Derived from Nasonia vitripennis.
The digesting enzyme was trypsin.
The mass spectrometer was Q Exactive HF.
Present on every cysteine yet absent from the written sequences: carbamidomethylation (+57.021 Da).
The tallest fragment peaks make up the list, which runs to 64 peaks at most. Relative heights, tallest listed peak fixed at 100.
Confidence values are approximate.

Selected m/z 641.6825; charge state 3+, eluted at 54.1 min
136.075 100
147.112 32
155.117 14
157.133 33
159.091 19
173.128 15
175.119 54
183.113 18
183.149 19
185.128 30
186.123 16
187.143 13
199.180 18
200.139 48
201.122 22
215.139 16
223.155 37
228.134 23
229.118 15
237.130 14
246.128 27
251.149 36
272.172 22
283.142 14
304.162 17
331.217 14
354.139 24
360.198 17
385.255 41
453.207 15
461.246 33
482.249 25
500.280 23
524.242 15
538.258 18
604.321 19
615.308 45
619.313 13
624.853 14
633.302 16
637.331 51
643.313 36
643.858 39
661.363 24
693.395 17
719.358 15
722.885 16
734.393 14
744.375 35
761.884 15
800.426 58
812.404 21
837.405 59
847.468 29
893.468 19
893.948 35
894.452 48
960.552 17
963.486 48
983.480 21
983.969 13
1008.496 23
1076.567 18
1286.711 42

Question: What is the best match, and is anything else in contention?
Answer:
1) LATDHVPILYGKDDLPR, probability 99%

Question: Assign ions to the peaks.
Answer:
- 175.119: y1
- 272.172: y2
- 385.255: y3
- 500.280: y4
- 615.308: y5
- 800.426: y7
- 963.486: y8
- 482.249: y8 2+
- 1076.567: y9
- 1286.711: y11
- 643.858: y11 2+
- 693.395: y12 2+
- 185.128: b2
- 538.258: b5
- 637.331: b6
- 847.468: b8
- 960.552: b9
- 619.313: b6-H2O
- 157.133: a2
- 186.123: GK internal
- 201.122: DL-CO internal
- 229.118: DL internal
- 354.139: TDH internal
- 453.207: TDHV internal
- 136.075: Y immonium

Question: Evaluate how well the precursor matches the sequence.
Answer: Using the theoretical m/z of 641.6827, one obtains an error of -0.3 ppm.

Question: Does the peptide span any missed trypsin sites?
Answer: The chain stayed uncut after K12, which makes 1.

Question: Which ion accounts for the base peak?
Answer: Identity of m/z 136.075: Y immonium - the immonium ion of tyrosine.